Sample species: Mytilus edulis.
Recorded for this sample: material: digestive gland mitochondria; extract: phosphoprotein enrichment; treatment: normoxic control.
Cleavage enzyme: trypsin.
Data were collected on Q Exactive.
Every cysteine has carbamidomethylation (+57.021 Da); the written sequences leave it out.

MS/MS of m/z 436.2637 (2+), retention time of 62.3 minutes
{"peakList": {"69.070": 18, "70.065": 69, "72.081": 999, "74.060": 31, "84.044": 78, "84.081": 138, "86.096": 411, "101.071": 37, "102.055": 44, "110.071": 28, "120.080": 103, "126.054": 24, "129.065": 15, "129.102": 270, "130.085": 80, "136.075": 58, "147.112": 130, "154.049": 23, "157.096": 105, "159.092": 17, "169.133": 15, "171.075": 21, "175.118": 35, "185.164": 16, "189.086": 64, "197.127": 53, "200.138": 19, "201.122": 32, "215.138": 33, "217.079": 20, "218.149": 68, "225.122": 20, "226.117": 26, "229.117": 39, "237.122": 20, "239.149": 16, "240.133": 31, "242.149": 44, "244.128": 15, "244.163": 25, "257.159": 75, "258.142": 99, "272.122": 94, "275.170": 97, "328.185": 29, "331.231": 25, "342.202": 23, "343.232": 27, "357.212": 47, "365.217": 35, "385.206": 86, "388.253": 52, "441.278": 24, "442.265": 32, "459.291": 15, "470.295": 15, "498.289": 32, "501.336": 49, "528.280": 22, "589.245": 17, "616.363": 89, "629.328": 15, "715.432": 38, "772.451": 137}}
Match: VGVDLIQK
Assignment confidence: 0.99
Mods: none | Chemical formula: C39H70N10O12 | Monoisotopic mass: 870.5175 Da | Matched intensity: 72% | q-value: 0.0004 | Protein match: Eukaryotic translation initiation factor 3 subunit F (MEDL_10729, A0A8S3QMD8) | Protein positions: 162-169 | Taxon: Mytilus edulis | Order not shown by the fragments: none
Peak identities: imm. V = 72.081 | imm. Q-NH3 = 84.044 | imm. K-NH3 = 84.081 | imm. L/I = 86.096 | imm. Q = 101.071 | a2 = 129.102 | y1-NH3 = 130.085 | y1 = 147.112 | b2 = 157.096 | internal DL-CO = 201.122 | internal DL = 229.117 | internal IQ = 242.149 | y2-H2O = 257.159 | y2-NH3 = 258.142 | internal GVD = 272.122 | y2 = 275.170 | internal VDL = 328.185 | internal DLI = 342.202 | internal GVDL = 385.206 | y3 = 388.253 | y4 = 501.336 | y5 = 616.363 | y6 = 715.432 | y7 = 772.451